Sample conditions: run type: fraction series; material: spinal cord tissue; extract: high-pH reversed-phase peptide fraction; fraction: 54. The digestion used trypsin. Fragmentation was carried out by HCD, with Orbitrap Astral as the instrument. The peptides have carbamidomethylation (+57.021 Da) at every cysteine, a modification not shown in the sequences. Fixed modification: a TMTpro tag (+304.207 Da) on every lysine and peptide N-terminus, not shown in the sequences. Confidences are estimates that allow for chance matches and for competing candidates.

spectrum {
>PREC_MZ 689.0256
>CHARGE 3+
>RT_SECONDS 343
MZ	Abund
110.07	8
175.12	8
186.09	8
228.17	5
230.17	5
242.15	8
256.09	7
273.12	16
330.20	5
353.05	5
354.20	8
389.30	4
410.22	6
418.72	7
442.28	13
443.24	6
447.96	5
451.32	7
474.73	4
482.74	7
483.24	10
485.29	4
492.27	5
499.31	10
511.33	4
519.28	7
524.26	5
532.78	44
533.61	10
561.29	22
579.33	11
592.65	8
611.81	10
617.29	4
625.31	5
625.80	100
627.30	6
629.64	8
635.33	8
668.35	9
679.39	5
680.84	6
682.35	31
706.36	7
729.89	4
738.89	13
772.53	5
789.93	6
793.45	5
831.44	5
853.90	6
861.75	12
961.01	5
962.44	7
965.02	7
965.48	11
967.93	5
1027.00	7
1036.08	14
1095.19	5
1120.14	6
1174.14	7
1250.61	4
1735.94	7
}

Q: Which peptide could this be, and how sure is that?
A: {"HHQEEVGELLGQIQGS": "secure"}

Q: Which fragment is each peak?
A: immonium H = 110.07 | int(GQ) = 186.09 | int(QI) = 242.15 | y3-18 = 273.12 | b3^2+ = 354.20 | b4^2+ = 418.72 | b1 = 442.28 | b5-17^2+ = 474.73 | b5^2+ = 483.24 | b6-17^2+ = 524.26 | b6^2+ = 532.78 | b7^2+ = 561.29 | b2 = 579.33 | b8-17^2+ = 617.29 | b8^2+ = 625.80 | a3 = 679.39 | b9^2+ = 682.35 | b10-18^2+ = 729.89 | b10^2+ = 738.89 | b12^2+ = 831.44 | b5 = 965.48 | b8 = 1250.61

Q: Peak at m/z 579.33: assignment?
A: m/z 579.33 is labelled b2, which refers to the first 2 residues (HH), charge 1+.

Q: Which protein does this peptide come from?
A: Neurofilament heavy polypeptide (NEFH, P12036), residues 233 to 248.

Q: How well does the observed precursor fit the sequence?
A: Error in ppm: -0.5 (calculated m/z 689.0260).